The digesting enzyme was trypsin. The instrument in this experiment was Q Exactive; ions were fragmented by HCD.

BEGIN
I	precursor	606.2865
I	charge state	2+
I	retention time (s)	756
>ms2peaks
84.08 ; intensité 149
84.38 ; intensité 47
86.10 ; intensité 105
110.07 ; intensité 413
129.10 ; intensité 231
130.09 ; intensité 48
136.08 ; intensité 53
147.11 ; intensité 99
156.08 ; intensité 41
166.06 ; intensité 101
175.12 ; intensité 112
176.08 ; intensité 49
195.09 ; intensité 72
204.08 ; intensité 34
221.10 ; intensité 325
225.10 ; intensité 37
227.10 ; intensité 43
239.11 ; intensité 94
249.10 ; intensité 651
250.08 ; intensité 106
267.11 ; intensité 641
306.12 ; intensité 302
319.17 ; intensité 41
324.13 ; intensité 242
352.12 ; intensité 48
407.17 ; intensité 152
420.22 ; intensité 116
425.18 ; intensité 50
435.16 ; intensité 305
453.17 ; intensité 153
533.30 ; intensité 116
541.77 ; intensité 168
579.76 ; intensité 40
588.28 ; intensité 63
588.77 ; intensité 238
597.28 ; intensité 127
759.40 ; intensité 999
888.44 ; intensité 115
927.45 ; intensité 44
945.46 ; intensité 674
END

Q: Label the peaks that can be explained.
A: 175.12 [y1 +R], 319.17 [y3 +SG], 420.22 [y4 +T], 533.30 [y5 +I], 759.40 [y7 +PE], 888.44 [y8 +E], 945.46 [y9 +G], 541.77 [y10^2 +H], 267.11 [b2 +EH], 324.13 [b3 +G], 453.17 [b4 +E], 927.45 [y9-H2O], 249.10 [b2-H2O], 306.12 [b3-H2O], 435.16 [b4-H2O], 239.11 [a2], 425.18 [a4], 597.28 [prec-H2O^2], 195.09 [internal HG], 227.10 [internal EP], 86.10 [L/I immonium], 110.07 [H immonium]

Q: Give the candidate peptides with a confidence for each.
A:
1. EHGEPEITSGR: 0.99

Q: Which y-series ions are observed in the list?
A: y1, y3, y4, y5, y7, y8, y9 and y10.

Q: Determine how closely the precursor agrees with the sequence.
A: The theoretical m/z is 606.2862, which gives an error of +0.5 ppm.

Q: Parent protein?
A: Xylose isomerase (xylA2, L7VN56, Thermoclostridium stercorarium), residues 415 to 425.